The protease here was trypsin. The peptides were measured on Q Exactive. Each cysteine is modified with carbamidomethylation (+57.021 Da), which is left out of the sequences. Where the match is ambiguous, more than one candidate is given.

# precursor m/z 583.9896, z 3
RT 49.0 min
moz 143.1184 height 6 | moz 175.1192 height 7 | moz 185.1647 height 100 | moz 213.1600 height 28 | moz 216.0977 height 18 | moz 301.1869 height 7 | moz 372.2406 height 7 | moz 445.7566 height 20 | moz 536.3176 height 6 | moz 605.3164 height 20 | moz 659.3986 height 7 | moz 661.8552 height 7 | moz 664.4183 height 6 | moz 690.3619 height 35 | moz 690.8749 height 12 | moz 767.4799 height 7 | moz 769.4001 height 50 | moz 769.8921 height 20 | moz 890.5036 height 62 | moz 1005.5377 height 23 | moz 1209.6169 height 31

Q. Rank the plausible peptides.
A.
1) LVSAGLGFDPEKITFR (0.99)

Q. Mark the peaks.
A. 185.1647 -> a2+; 890.5036 -> y7+; 769.4001 -> y14++; 690.3619 -> y12++; 1209.6169 -> y10+; 213.1600 -> b2+; 1005.5377 -> y8+; 605.3164 -> y10++; 445.7566 -> y7++; 216.0977 -> internal-SAG; 175.1192 -> y1+; 661.8552 -> y11++; 664.4183 -> y5+; 536.3176 -> y4+

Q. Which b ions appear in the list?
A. b2.

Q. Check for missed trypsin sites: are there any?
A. Missed cleavages: 1; C-terminal to K12.

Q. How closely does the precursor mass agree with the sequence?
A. m/z (calc) = 583.9893; error = +0.5 ppm.

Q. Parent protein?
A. ABC transporter substrate-binding protein (RAM_12015, A0A9R0NUI9), residues 102 to 117.